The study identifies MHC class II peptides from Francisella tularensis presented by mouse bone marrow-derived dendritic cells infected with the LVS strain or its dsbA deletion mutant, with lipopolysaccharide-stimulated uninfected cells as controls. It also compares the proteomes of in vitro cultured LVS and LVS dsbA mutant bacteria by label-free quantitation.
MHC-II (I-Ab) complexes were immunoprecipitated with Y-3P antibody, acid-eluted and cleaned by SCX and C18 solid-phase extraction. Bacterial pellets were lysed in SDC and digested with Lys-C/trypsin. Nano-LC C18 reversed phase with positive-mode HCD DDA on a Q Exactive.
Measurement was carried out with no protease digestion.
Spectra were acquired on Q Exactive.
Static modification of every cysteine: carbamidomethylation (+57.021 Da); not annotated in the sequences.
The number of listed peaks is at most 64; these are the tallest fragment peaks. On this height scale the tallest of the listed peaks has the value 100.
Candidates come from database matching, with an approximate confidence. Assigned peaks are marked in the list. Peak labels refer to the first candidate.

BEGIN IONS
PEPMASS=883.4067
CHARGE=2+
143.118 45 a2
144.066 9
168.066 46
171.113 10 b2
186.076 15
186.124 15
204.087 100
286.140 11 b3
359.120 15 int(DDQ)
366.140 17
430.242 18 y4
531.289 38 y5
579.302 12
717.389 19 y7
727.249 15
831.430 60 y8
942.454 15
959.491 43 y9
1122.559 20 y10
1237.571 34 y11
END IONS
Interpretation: GIDDQDYQNSVTRSAP (99%)
Formula: C72H112N22O30
Mass error: +4.2 ppm
Explained intensity: 56%
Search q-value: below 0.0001
Source protein: Phosphatidylinositol 5-phosphate 4-kinase type-2 beta (Pip4k2b, Q80XI4)
Taxon: Mus musculus
Order taken from the database: G1-I2, D4-Q5, S10-V11, R13-P16